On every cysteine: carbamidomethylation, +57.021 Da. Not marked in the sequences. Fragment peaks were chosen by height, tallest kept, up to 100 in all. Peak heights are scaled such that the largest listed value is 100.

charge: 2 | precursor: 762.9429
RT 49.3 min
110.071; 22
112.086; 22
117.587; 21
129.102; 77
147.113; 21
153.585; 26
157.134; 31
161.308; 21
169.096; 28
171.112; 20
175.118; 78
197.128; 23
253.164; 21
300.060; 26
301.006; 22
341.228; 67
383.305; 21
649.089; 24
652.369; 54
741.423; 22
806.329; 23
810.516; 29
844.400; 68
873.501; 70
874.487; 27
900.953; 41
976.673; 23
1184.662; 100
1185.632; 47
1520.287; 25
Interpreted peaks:
- 175.118: y1 +R
- 873.501: y8
- 1184.662: y11 +PVD
- 341.228: b3 +ALR
- 652.369: b6 +PVD
- 157.134: a2
- 112.086: imm(R-NH3)
Proposed sequence: ALRPVDTITLAAQR
P(correct): 60%
Alternative assignments: another sequence or form (confidence 40%)

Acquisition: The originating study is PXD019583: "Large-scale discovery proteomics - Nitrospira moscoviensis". organism=Nitrospira moscoviensis. Protein cleavage by trypsin. The data come from Q Exactive.